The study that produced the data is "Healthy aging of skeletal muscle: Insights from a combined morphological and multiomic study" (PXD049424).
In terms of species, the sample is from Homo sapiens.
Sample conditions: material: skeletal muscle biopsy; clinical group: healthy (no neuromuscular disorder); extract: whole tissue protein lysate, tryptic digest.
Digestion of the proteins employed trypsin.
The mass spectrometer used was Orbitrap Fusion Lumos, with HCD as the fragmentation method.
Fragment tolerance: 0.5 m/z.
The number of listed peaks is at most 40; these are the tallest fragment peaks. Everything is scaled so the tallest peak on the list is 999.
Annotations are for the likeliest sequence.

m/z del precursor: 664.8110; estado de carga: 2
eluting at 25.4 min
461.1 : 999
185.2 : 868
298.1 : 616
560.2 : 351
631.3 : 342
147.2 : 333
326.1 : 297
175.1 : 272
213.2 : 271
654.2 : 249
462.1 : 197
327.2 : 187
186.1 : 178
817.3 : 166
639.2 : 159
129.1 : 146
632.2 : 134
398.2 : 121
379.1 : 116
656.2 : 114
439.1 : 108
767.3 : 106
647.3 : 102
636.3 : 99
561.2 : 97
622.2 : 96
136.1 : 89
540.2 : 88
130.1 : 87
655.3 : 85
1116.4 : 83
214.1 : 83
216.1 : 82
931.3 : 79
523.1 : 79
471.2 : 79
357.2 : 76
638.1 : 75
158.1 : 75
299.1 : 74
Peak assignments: {"129.1": "y1-H2O", "136.1": "immonium Y", "147.2": "y1", "185.2": "a2", "213.2": "b2", "298.1": "y2", "327.2": "b3", "398.2": "b4", "461.1": "y3", "462.1": "y3 isotope", "560.2": "y4", "561.2": "y4 isotope", "631.3": "y5", "632.2": "y5 isotope", "817.3": "y7", "931.3": "y8", "1116.4": "y10"}
Top candidate: LVNANGEAVYC(triox)K
ID confidence: 0.90
Close rivals: none close
Calculated monoisotopic mass: 1327.6078 Da | Precursor mass error: -0.3 ppm | Share of listed intensity explained: 65% | Cleavages seen: 9 of 11 | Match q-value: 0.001 | Observed mass: 1327.607 Da